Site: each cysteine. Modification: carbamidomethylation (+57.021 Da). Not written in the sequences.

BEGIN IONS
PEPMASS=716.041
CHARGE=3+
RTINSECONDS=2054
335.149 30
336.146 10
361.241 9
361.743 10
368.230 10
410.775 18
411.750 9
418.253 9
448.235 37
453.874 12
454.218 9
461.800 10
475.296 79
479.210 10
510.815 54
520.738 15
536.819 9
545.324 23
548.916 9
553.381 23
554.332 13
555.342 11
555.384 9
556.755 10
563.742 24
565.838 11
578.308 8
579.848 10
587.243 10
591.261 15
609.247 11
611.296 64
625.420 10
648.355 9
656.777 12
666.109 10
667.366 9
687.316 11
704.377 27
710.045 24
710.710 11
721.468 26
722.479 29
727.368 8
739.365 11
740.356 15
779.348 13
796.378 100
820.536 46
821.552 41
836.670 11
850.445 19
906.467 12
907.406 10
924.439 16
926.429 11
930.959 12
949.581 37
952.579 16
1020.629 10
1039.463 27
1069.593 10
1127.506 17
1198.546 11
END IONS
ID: GILRLPAVEASDQGQYLCR - 0.99
Elemental formula: C92H152N28O29S
Calculated mass: 2145.1001 Da
Share of listed intensity explained: 60%
Neutral mass: 2145.101 Da
Residues whose order the peaks leave open: G1-L5, P6-A7, C18-R19
Assignments:
335.149: y2+
361.241: b7++
410.775: b8++
448.235: y3+
475.296: b9++
510.815: b10++
545.324: b11-H2O++
553.381: b5+
554.332: b11++
563.742: y9++
611.296: y4+
667.366: b13-NH3++
704.377: b14++
710.045: precursor-H2O+++
721.468: b7+
739.365: y5+
779.348: y6-NH3+
796.378: y6+
820.536: b8+
907.406: y7-NH3+
924.439: y7+
949.581: b9+
1020.629: b10+
1039.463: y8+

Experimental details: The sample was obtained from Ovis aries. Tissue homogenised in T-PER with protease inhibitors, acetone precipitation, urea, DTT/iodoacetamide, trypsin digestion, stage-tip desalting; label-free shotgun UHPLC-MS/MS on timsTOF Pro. Cleavage enzyme: trypsin. Instrument of acquisition: timsTOF Pro.